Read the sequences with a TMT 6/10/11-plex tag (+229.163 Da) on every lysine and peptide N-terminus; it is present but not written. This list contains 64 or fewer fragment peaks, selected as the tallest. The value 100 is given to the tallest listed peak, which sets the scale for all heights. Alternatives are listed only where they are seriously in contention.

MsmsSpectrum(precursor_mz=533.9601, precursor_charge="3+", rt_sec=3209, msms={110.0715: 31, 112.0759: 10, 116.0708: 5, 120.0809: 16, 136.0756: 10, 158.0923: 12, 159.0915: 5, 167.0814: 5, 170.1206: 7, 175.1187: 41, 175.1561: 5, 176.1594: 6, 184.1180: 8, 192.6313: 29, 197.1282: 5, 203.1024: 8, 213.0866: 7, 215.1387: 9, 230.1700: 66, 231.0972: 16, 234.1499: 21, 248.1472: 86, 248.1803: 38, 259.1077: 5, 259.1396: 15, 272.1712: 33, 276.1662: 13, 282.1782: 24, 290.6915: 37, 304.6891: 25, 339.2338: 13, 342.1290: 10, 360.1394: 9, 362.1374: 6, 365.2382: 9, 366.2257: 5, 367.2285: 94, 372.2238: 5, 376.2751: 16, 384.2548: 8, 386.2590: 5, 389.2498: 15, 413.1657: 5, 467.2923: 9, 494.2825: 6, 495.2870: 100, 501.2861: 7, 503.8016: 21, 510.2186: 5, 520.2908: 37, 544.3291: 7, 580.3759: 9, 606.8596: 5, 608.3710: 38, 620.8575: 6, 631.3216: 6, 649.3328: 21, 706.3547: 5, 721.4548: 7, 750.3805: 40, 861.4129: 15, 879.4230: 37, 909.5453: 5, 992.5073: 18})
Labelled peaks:
175.1187 y1
276.1662 y2
389.2498 y3
520.2908 y4
649.3328 y5
750.3805 y6
879.4230 y7
992.5073 y8
367.2285 b1
184.1180 b1^2+
495.2870 b2
248.1472 b2^2+
608.3710 b3
304.6891 b3^2+
721.4548 b4
158.0923 y1-NH3
259.1396 y2-NH3
372.2238 y3-NH3
631.3216 y5-H2O
861.4129 y7-H2O
339.2338 a1
467.2923 a2
580.3759 a3
197.1282 int(LT-H2O)
203.1024 int(ET-CO)
213.0866 int(ET-H2O)
215.1387 int(LT)
231.0972 int(ET)
342.1290 int(ETE-H2O)
360.1394 int(ETE)
362.1374 int(TEM)
110.0715 imm H
230.1700 intact tag
Interpretation: HQLLETEMLTR, probability 99%
Modifications: only the fixed ones; Formula: C66[13C]4H119N18[15N]O21S; Calculated mass: 1598.8653 Da; Precursor mass error: -4.3 ppm; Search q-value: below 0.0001; Source protein: Spectrin alpha, erythrocytic 1 (SPTA1, F6ZK25); Residues: 1640-1650

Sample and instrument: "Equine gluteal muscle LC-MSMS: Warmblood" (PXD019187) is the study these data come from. The sample material stems from Equus caballus. Recorded for this sample: strain: Warmblood; material: gluteus medius muscle; mixed groups: myofibrillar myopathy and control horses in one TMT10 set; extract: RIPA buffer protein extract, tryptic peptides. Enzyme used for proteolysis: trypsin. Source instrument: Q Exactive HF.